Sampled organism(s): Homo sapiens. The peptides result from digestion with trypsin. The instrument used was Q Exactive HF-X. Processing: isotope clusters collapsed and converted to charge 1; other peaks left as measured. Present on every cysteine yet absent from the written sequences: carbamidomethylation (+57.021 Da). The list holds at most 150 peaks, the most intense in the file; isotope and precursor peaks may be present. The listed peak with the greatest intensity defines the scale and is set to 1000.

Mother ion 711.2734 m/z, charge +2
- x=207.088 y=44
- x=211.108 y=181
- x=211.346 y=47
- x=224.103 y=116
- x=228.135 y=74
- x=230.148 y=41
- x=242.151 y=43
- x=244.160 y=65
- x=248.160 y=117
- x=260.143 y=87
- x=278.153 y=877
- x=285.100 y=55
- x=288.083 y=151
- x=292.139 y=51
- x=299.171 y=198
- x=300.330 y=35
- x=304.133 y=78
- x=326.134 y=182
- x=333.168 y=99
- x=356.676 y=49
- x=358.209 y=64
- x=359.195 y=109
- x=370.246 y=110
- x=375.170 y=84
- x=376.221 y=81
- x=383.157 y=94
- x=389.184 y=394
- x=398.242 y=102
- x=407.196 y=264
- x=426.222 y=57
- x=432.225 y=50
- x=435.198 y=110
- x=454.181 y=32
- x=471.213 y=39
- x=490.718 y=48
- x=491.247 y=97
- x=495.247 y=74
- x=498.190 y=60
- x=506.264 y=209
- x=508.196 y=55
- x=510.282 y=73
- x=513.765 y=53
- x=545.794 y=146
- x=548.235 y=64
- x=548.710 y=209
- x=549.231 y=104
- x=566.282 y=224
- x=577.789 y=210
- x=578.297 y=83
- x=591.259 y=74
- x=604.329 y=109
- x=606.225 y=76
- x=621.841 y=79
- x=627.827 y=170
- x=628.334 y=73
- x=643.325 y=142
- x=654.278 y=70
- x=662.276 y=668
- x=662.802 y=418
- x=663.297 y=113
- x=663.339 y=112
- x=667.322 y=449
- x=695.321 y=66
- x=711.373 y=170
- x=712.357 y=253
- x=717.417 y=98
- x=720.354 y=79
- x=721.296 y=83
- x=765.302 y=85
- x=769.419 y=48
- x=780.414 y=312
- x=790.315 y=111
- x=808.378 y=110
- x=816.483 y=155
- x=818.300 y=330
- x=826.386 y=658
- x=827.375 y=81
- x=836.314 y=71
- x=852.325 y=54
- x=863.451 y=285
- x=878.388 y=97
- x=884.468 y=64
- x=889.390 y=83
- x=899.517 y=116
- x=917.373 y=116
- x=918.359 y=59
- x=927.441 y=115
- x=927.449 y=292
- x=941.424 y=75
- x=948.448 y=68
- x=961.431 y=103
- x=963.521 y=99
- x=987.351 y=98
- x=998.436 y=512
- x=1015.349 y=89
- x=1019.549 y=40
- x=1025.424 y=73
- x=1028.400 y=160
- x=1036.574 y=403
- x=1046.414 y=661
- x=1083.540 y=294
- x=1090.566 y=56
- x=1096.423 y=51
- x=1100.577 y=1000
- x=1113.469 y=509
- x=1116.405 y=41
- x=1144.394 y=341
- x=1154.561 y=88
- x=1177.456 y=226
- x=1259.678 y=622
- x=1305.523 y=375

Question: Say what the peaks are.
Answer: y2 +MK = 278.153 | y3 +E = 407.196 | y4 +V = 506.264 | y5 +H = 643.325 | y9 = 1096.423 | y9²⁺ = 548.710 | y10²⁺ +D = 606.225 | b2 +[-17.0265]-QV = 211.108 | b3 +D = 326.134 | b4 +G = 383.157 | b5 +D = 498.190 | b9 = 1015.349 | b10 +E = 1144.394 | y2-H2O = 260.143 | y3-H2O = 389.184 | y6-H3PO4²⁺ = 356.676 | y7-H3PO4 = 826.386 | y8-H3PO4 = 941.424 | y8-H3PO4²⁺ = 471.213 | y9-H3PO4 = 998.436 | y10-H3PO4 = 1113.469 | b8-H3PO4 = 818.300 | b9-H3PO4 = 917.373 | b10-H3PO4 = 1046.414 | b11-H3PO4 = 1177.456 | a10 = 1116.405 | int. DGD = 288.083

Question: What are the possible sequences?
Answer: [-17.0265]-QVDGDNS[+79.9663]HVEMK (99%)